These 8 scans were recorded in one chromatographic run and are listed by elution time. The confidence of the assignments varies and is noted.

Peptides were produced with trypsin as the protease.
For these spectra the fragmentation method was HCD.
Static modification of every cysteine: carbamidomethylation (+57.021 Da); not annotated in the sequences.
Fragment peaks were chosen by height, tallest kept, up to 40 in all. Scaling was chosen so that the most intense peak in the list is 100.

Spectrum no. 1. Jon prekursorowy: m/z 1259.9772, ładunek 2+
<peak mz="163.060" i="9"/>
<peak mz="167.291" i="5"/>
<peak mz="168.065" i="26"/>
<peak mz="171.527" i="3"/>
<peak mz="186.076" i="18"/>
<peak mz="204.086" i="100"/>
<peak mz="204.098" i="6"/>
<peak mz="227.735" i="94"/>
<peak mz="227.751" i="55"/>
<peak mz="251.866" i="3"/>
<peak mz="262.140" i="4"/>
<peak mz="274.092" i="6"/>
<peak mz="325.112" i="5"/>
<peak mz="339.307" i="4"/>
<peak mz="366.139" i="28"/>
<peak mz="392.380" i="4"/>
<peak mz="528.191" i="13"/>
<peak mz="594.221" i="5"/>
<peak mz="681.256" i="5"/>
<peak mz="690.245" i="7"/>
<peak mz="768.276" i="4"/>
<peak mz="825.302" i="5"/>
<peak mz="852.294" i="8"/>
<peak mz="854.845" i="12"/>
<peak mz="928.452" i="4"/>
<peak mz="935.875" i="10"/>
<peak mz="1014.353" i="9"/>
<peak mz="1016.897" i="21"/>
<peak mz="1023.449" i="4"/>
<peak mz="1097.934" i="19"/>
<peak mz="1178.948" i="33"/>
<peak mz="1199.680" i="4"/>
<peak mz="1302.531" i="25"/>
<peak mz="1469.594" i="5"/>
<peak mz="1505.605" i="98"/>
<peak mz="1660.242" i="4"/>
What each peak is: 262.14: y2, 594.22: y5, 681.26: y6, 768.28: y7, 825.30: y8, 168.07: ox HexNAc-2H2O, 186.08: ox HexNAc-H2O, 204.09: ox HexNAc, 366.14: ox HexHexNAc, 528.19: ox Hex2HexNAc, 854.85: Y2(2+), 935.88: Y3(2+), 1016.90: Y4(2+), 1097.93: Y5(2+), 1302.53: Y0, 1505.61: Y1
Hits:
1) VTYN[Glycan:HexNAc2Hex5]GSSCGDDK, 0.90

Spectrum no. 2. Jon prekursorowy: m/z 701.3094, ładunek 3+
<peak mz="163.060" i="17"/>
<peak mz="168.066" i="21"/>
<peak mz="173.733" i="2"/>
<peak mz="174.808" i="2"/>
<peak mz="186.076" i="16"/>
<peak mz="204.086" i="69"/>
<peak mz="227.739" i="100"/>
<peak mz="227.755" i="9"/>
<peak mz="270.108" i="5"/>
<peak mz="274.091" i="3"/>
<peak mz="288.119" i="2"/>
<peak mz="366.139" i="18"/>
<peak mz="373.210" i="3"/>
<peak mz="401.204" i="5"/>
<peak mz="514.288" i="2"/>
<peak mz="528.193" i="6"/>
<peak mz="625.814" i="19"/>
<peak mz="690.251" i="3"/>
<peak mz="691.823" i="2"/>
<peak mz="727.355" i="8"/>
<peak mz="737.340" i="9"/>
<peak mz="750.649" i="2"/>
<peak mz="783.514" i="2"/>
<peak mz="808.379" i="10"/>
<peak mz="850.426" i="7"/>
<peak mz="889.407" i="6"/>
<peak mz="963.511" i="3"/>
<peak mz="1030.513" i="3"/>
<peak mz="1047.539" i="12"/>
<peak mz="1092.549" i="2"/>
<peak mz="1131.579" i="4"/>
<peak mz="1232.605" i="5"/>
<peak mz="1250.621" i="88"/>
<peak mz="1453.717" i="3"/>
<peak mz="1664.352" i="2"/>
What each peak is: 288.12: b3, 401.20: b4, 514.29: b5, 270.11: b3-18, 373.21: a4, 168.07: ox HexNAc-2H2O, 186.08: ox HexNAc-H2O, 204.09: ox HexNAc, 366.14: ox HexHexNAc, 528.19: ox Hex2HexNAc, 625.81: Y1(2+), 727.36: Y2(2+), 808.38: Y3(2+), 889.41: Y4(2+), 1047.54: Y0, 1250.62: Y1, 1453.72: Y2
Hits:
1) GTEILGN[Glycan:HexNAc2Hex4]STR, 0.90

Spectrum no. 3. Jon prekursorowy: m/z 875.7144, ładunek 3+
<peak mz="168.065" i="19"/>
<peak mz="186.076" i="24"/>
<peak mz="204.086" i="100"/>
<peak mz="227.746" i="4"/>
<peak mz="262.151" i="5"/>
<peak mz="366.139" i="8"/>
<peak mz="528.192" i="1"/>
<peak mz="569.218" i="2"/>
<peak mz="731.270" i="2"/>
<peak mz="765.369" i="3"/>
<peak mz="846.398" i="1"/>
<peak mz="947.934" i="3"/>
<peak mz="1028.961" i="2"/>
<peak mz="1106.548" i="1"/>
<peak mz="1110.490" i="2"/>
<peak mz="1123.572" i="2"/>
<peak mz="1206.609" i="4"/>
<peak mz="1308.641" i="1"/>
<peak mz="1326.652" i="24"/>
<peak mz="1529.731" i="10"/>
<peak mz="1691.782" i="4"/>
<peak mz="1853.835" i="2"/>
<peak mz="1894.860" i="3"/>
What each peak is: nothing assigned
Hits: unassigned

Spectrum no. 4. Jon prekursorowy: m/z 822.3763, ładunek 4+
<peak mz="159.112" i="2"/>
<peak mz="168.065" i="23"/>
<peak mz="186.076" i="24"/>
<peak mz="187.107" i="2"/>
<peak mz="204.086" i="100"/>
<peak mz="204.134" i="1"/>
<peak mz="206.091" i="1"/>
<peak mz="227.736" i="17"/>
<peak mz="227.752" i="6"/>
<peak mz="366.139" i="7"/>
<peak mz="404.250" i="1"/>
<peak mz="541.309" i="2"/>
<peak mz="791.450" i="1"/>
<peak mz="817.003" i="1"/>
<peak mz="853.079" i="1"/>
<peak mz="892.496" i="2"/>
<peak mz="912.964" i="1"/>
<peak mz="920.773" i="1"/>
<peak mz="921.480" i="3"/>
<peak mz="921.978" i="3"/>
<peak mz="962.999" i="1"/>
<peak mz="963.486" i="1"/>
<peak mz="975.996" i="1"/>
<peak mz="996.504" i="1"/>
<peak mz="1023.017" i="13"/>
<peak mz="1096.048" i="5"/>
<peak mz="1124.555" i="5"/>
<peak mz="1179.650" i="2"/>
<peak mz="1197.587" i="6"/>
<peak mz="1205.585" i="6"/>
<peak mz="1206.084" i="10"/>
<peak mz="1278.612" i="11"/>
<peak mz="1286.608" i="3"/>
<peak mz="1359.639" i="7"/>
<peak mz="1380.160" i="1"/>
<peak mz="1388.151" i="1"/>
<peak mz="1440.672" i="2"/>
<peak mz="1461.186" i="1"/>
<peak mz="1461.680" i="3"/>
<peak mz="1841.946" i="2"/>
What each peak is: 204.13: y2, 159.11: y3(2+), 404.25: y4, 541.31: y5, 791.45: y7, 892.50: y8, 1179.65: y11, 187.11: b2, 168.07: ox HexNAc-2H2O, 186.08: ox HexNAc-H2O, 204.09: ox HexNAc, 366.14: ox HexHexNAc, 921.48: Y0(2+), 1023.02: Y1(2+), 1096.05: Y1+Fuc(2+), 1124.56: Y2(2+), 1197.59: Y2+Fuc(2+), 1205.59: Y3(2+), 1286.61: Y4(2+), 1841.95: Y0, 921.98: Y0(2+) M+1, 1206.08: Y3(2+) M+1
Hits:
1) SVAQN[Glycan:HexNAc4Hex3Fuc1]YSSITHLHSIGK, 0.90

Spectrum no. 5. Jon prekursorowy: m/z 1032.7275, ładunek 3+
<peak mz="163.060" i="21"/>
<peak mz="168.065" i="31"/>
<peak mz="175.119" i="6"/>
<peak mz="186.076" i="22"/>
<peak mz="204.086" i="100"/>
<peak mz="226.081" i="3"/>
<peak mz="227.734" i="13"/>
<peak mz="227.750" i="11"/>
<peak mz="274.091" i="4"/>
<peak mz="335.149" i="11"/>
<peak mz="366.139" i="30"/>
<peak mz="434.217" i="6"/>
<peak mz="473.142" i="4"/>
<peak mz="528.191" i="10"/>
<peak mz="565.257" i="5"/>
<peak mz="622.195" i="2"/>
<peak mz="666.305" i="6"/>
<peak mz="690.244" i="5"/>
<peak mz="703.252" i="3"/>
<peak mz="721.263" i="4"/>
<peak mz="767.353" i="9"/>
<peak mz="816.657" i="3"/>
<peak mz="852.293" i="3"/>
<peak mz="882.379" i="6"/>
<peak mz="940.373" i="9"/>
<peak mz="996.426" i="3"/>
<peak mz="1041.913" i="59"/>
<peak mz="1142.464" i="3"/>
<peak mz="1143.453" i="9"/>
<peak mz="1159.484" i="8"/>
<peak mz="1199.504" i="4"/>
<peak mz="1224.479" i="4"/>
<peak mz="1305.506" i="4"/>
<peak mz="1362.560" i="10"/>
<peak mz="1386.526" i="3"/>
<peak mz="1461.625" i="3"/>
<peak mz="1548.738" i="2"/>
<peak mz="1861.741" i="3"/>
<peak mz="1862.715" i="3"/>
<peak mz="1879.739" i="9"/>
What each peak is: 175.12: y1, 335.15: y2, 434.22: y3, 565.26: y4, 666.31: y5, 767.35: y6, 882.38: y7, 996.43: y8, 1159.48: y9, 622.20: b5, 721.26: b6, 1142.46: y9-17, 226.08: b2-18, 473.14: b4-18, 703.25: b6-18, 168.07: ox HexNAc-2H2O, 186.08: ox HexNAc-H2O, 204.09: ox HexNAc, 366.14: ox HexHexNAc, 528.19: ox Hex2HexNAc, 816.66: Y3(3+), 940.37: Y0(2+), 1041.91: Y1(2+), 1143.45: Y2(2+), 1224.48: Y3(2+), 1305.51: Y4(2+), 1386.53: Y5(2+), 1879.74: Y0
Hits:
1) ENSCMVYNDTTMVCR, glycosylated (about 1216 Da of glycan, composition uncertain), 0.90

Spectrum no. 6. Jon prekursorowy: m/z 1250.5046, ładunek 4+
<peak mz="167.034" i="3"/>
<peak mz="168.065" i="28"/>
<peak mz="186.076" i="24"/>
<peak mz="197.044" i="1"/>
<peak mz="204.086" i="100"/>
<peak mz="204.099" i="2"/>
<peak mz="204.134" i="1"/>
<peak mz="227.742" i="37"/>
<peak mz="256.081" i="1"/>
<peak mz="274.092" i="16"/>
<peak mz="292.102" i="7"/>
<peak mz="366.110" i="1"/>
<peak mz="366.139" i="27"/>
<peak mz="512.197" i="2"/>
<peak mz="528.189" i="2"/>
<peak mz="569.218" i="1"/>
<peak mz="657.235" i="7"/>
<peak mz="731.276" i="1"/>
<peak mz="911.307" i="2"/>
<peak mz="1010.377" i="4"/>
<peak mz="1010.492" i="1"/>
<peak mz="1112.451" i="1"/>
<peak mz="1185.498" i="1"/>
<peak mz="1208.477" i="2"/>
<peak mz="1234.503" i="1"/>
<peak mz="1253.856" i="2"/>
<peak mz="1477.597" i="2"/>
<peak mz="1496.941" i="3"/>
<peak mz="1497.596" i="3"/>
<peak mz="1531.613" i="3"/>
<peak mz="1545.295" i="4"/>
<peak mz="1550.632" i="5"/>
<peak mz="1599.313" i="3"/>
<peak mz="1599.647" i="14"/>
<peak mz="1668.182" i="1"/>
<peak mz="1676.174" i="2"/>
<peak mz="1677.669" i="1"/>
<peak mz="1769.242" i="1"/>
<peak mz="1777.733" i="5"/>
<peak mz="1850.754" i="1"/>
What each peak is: nothing assigned
Hits: no peptide assigned

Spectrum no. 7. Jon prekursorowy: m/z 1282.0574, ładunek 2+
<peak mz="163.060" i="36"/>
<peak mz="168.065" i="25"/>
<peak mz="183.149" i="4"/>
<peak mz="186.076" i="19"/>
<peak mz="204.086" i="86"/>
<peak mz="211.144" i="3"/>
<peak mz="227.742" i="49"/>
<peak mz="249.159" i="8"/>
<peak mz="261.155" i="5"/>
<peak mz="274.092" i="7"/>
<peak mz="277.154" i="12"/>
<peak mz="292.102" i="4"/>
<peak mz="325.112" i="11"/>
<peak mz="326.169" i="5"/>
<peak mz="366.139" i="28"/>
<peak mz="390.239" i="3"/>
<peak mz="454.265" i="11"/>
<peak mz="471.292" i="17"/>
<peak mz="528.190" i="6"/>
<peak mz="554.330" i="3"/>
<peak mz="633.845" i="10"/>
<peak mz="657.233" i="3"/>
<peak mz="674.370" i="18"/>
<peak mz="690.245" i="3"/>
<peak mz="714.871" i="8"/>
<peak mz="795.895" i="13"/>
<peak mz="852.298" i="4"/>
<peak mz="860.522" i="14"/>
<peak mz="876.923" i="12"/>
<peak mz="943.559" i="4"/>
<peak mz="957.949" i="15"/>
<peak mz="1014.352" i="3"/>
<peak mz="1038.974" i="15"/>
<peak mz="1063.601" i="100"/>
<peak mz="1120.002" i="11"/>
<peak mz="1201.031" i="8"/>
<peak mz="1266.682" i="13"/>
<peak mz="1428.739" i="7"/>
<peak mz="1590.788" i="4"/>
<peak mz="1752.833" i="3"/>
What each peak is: nothing assigned
Hits: none found

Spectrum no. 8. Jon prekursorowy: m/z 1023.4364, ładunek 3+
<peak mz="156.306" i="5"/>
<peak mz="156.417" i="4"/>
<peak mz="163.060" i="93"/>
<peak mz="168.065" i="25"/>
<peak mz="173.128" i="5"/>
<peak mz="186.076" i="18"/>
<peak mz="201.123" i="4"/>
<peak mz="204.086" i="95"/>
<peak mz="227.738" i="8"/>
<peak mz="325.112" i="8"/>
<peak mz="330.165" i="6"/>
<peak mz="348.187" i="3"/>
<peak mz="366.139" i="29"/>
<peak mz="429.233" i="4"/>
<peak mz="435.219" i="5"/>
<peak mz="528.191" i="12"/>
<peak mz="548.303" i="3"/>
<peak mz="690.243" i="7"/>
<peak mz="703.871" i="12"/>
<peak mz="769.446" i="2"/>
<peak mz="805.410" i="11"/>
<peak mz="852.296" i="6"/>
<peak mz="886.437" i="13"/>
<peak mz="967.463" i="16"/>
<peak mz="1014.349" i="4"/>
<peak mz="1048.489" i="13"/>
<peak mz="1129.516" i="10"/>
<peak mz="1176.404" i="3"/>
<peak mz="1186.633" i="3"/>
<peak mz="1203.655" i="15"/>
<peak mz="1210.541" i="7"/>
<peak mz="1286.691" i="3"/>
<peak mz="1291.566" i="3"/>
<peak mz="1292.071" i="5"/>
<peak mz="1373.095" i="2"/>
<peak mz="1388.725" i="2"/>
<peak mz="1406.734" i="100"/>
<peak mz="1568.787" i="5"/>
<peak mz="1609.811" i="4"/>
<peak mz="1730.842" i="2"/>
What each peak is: 348.19: y3, 435.22: y4, 548.30: y5, 201.12: b2, 330.17: b3, 429.23: b4, 769.45: b7, 173.13: a2, 168.07: ox HexNAc-2H2O, 186.08: ox HexNAc-H2O, 204.09: ox HexNAc, 366.14: ox HexHexNAc, 528.19: ox Hex2HexNAc, 703.87: Y1(2+), 805.41: Y2(2+), 886.44: Y3(2+), 967.46: Y4(2+), 1048.49: Y5(2+), 1203.66: Y0, 1406.73: Y1, 1609.81: Y2
Hits:
1) SLEVLN[Glycan:HexNAc2Hex9]LSSNK, 0.90